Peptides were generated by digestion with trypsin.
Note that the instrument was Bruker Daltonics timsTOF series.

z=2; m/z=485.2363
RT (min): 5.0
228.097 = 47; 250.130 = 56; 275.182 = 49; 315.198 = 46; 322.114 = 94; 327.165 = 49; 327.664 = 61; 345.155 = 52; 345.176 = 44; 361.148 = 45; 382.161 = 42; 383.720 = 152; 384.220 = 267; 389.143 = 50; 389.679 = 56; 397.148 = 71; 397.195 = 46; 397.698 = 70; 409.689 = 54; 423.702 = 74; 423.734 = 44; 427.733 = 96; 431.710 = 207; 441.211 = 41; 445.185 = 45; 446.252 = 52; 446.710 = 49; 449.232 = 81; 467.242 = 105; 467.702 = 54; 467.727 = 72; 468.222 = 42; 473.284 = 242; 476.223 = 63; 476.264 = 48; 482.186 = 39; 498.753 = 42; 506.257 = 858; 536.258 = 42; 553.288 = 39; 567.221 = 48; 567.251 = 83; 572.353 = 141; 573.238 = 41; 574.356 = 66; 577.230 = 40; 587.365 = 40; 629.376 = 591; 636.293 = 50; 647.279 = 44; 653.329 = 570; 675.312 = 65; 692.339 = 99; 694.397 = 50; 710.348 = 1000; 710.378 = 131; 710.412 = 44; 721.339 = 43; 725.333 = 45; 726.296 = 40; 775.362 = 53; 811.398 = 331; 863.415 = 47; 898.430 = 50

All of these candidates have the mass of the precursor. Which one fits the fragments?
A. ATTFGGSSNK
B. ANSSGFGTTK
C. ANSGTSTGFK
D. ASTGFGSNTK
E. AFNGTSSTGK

D, ASTGFGSNTK. Tally of matched b and y ions: 1 for A, 2 for B, 1 for C, 7 for D and 1 for E.

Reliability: firm
Peak identities: y6++ 327.17; y3-NH3 345.18; y8-H2O++ 397.20; y9-NH3++ 441.21; y4 449.23; parent-H2O++ 476.22; y5 506.26; y6-NH3 636.29; y6 653.33; y7-H2O 692.34; y7 710.35; y8 811.40; y9 898.43
Probable second peptide in the scan: DSHGVAQVR/2 at m/z 484.75, with b4 397.15; y4 473.28; b6 567.25; y5 572.35; y6 629.38